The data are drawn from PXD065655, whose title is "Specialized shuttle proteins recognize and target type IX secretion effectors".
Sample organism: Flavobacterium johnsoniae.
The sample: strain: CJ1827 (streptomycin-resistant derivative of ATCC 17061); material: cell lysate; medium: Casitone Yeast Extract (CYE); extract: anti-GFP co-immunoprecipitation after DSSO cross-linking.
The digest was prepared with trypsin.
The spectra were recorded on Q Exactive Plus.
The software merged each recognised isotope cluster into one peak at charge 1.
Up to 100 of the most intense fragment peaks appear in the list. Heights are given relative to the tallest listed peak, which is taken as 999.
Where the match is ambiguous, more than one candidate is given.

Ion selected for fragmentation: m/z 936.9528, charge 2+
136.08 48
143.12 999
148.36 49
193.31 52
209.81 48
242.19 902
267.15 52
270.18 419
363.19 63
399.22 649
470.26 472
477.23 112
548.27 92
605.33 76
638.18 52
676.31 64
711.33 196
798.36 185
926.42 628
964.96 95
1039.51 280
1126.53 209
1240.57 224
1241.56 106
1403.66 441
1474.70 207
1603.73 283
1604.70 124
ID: (cam)-IVEAYNSIGASYANTDK
Confidence: more likely than not
Measured neutral mass: 1871.891 Da
Marked peaks: imm. Y at 136.08 | a1 at 143.12 | a2 at 242.19 | b2 at 270.18 | y3 at 363.19 | b3 at 399.22 | b4 at 470.26 | y4 at 477.23 | y5 at 548.27 | y6 at 711.33 | y7 at 798.36 | y9 at 926.42 | y10 at 1039.51 | y11 at 1126.53 | y12 at 1240.57 | y13 at 1403.66 | y14 at 1474.70 | y15 at 1603.73